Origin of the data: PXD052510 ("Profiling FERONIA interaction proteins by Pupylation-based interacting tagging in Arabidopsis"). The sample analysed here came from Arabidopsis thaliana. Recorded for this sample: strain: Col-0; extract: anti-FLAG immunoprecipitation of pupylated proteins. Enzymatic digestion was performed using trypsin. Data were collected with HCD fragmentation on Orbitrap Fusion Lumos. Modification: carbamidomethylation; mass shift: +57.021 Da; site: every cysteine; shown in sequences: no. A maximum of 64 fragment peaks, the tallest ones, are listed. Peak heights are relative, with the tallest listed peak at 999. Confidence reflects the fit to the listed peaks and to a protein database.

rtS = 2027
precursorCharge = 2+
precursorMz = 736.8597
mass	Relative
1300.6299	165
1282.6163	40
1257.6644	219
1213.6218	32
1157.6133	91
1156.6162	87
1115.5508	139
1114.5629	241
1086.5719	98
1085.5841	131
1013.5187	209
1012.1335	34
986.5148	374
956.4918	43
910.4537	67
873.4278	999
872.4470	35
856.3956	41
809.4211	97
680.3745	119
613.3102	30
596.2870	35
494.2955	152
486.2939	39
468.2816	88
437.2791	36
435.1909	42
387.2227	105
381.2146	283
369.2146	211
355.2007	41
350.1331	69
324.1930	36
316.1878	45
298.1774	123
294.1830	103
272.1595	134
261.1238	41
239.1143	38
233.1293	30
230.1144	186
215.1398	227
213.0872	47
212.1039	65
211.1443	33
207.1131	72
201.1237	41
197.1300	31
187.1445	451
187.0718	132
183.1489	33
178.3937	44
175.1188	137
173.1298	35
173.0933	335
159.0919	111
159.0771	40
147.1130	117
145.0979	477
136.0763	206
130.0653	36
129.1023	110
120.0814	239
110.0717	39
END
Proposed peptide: TAGETGFEWISFK
Probability: 0.99
Also possible: n/a
Calculated monoisotopic mass: 1471.6983 Da; Precursor error: +4.4 ppm; Intensity explained: 39%; Cleavages seen: 11 of 12; Observed mass: 1471.705 Da
Peak identities: 147.1130 = y1, 294.1830 = y2, 381.2146 = y3, 494.2955 = y4, 680.3745 = y5, 809.4211 = y6, 956.4918 = y7, 1013.5187 = y8, 1114.5629 = y9, 1300.6299 = y11, 173.0933 = b2, 230.1144 = b3, 129.1023 = y1-H2O, 613.3102 = y10-H2O++, 1282.6163 = y11-H2O, 212.1039 = b3-H2O, 145.0979 = a2, 435.1909 = internal ETGF, 120.0814 = Imm-F, 159.0919 = Imm-W